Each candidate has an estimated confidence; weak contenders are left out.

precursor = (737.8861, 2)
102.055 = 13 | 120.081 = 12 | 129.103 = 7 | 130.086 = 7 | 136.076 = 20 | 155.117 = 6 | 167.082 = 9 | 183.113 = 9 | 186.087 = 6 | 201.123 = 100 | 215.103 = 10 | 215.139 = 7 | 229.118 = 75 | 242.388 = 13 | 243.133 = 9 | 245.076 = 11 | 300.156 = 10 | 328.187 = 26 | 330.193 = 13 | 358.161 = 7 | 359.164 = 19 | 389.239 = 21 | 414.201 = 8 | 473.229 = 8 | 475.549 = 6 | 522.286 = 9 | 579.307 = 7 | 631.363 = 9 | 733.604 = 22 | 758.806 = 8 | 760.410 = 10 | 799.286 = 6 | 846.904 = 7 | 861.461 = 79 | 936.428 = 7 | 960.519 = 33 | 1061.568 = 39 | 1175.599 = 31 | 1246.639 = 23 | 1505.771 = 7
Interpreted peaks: 389.239 y3, 631.363 y5, 760.410 y6, 861.461 y7, 960.519 y8, 1061.568 y9, 1175.599 y10, 1246.639 y11, 229.118 b2, 300.156 b3, 414.201 b4, 129.103 y1-H2O, 130.086 y1-NH3, 522.286 y9-H2O++, 579.307 y10-H2O++, 201.123 a2, 186.087 int AN, 215.139 int EI-CO, 243.133 int EI, 102.055 imm(E)
Suggested sequence: N(deam)LANTVTEEILEK, probability 99%
Matched intensity: 69%
Bond coverage: 8 of 12
Protein: Heterogeneous nuclear ribonucleoprotein Q (SYNCRIP, O60506)
Taxon: Homo sapiens
Measured neutral mass: 1473.758 Da
Order not fixed by the main ion series: N1-L2, E9-I10, L11-K13

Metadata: Species: Homo sapiens. Conditions of this sample: strain: HCA2-hTert; material: primary fibroblasts; genotype: ATG7 knockout; treatment: heavy SILAC labeling (13C6 Arg, 13C6 Lys); time: 6 days of labeling; medium: SILAC MEM with 15% dialyzed FBS; setting: confluent quiescent culture. Peptides were generated by digestion with trypsin. Frag. method: HCD.